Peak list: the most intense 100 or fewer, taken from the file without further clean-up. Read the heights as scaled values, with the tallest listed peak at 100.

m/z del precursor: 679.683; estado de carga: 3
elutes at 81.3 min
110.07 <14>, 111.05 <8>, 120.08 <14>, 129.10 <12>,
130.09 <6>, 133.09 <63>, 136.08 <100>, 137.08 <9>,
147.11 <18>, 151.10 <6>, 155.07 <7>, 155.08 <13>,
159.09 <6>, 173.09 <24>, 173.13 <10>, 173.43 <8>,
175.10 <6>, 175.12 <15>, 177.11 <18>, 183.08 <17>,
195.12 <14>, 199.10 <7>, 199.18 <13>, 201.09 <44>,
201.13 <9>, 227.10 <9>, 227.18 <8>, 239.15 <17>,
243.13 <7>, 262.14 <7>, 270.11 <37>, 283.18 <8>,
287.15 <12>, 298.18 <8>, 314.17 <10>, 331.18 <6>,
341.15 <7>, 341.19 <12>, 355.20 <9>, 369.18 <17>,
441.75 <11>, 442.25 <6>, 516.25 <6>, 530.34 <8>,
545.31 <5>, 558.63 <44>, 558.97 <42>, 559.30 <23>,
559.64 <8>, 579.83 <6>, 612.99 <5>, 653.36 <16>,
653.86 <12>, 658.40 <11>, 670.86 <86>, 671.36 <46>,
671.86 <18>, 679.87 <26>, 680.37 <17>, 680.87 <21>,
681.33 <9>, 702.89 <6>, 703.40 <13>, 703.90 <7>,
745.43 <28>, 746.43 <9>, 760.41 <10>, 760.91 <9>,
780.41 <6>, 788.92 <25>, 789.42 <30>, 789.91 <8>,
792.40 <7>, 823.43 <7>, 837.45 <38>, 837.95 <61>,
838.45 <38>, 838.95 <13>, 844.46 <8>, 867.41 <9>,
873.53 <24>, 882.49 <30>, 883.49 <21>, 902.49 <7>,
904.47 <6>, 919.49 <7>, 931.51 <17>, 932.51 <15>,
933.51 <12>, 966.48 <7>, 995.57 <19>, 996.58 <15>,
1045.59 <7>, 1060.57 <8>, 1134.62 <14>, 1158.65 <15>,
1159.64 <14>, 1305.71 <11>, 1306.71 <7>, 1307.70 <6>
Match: EAYPGDVFYLHSQLLER (99%)
PTMs: none
Chemical formula: C94H137N23O28
Explained intensity: 54%
Bond coverage: 13 of 16
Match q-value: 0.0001
Precursor neutral mass: 2036.027 Da
Order not fixed by the main ion series: E1-A2, L14-E16
Labelled peaks: immonium H 110.07, immonium F 120.08, immonium Y 136.08, immonium Y M+1 137.08, a2 173.09, y1 175.12, b2-H2O 183.08, b2 201.09, internal PGD 270.11, internal PGDV 369.18, y7²⁺ 441.75, y7²⁺ M+1 442.25, internal PGDVF 516.25, y4 530.34, y14³⁺ 558.63, y14³⁺ M+1 558.97, y14³⁺ M+2 559.30, y14³⁺ M+3 559.64, y9²⁺ 579.83, y15³⁺ 612.99, y10²⁺ 653.36, y10²⁺ M+1 653.86, y5 658.40, y11²⁺ 702.89, y6 745.43, y6 M+1 746.43, y12²⁺ 760.41, y12²⁺ M+1 760.91, y13-NH3²⁺ 780.41, y13²⁺ 788.92, y13²⁺ M+1 789.42, y14²⁺ 837.45, y14²⁺ M+1 837.95, y14²⁺ M+2 838.45, y14²⁺ M+3 838.95, y7 882.49, y7 M+1 883.49, y8 995.57, y8 M+1 996.58, y9 1158.65, y9 M+1 1159.64, y10 1305.71, y10 M+1 1306.71, y10 M+2 1307.70

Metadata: The peptides result from digestion with trypsin. MS/MS on Orbitrap Fusion, fragmentation by HCD.